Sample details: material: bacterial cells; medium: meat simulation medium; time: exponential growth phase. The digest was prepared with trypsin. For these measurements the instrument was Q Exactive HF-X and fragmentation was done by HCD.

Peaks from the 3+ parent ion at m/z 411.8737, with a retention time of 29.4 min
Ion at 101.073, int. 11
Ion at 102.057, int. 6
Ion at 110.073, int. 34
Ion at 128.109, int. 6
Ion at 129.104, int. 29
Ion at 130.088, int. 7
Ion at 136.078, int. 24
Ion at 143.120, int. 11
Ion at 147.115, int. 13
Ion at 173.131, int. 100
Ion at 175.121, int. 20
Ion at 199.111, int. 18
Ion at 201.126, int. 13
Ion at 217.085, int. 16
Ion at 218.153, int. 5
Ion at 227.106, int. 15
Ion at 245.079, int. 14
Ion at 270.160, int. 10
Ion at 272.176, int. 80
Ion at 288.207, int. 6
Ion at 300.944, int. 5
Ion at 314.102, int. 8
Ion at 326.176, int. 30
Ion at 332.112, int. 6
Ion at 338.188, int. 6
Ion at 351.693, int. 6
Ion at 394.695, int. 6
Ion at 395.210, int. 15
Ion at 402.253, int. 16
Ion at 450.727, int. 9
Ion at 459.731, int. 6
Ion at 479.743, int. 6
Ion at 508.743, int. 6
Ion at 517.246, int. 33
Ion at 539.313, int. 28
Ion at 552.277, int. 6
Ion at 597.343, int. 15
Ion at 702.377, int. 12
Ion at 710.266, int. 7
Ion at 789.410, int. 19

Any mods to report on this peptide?
None.

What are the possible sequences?
TVDESYHNLR [0.99]

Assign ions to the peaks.
102.06 immonium E; 110.07 immonium H; 136.08 immonium Y; 173.13 a(2); 175.12 y(1); 201.13 b(2); 217.09 internal ES; 245.08 internal DE; 270.16 y(4)^2; 288.21 y(2); 314.10 internal DES-H2O; 332.11 internal DES; 351.69 y(5)^2; 395.21 y(6)^2; 402.25 y(3); 450.73 y(7)-H2O^2; 459.73 y(7)^2; 517.25 y(8)^2; 539.31 y(4); 702.38 y(5); 789.41 y(6)

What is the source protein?
3-oxoacyl-[acyl-carrier-protein] synthase 2 (fabF, A0A1D2LPD4, Brochothrix thermosphacta), residues 19 to 28.

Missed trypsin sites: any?
No site was missed.

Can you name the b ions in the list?
b2.

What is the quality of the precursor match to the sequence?
m/z calculated: 411.8668. Resulting error: +16.8 ppm.